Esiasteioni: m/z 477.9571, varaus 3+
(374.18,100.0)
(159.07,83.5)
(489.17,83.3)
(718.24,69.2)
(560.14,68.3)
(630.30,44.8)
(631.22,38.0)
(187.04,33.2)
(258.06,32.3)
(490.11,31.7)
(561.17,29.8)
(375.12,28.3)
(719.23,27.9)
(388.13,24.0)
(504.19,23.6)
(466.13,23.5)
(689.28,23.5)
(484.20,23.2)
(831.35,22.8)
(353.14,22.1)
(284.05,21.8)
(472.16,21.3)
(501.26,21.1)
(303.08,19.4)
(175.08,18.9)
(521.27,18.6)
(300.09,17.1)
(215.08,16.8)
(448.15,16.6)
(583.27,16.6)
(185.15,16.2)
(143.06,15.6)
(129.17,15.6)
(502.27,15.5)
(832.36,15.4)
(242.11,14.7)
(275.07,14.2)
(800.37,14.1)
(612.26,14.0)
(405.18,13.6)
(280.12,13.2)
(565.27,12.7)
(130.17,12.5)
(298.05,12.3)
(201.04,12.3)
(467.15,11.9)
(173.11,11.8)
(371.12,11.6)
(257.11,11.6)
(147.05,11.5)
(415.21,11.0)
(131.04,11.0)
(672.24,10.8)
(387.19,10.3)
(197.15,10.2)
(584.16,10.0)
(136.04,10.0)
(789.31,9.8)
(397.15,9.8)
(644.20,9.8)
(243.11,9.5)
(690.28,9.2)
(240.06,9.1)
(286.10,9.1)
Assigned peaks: y1 +K 147.05 | y2 +Q 275.07 | y3 +L 388.13 | y4 +L 501.26 | y5 +E 630.30 | y7 +GI 800.37 | b2 +KL 242.11 | b3 +Y 405.18 | b4 +V 504.19 | b6 +QG 689.28 | b8++ +IE 466.13 | y2-H2O 257.11 | y2-NH3 258.06 | y3-NH3 371.12 | y4-NH3 484.20 | y5-H2O 612.26 | b3-H2O 387.19 | prec-H2O+++ 472.16 | immonium Y 136.04 | b6 M+1 690.28
Best match: KLYVQGIELLQK
Certainty: 99%
Other possibilities: -
Molecular formula: C67H114N16O18
Precursor mass error: -0.2 ppm
Explained intensity: 26%
Cleavages seen: 10 of 11
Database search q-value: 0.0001
Protein: TPR repeat (Tery_1883, Q114D5)
Location: 66-77
Taxon: Trichodesmium erythraeum
Precursor neutral mass: 1430.849 Da
Order not fixed by the main ion series: K1-L2

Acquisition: Biological source: Trichodesmium erythraeum IMS101. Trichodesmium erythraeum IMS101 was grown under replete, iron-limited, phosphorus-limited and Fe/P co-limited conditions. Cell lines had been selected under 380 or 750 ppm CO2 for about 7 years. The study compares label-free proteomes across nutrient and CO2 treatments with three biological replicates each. Sample conditions: strain: IMS101. Protease used: trypsin. Spectrometer: Orbitrap Fusion. MS2 resolution: low (0.5 m/z tolerance).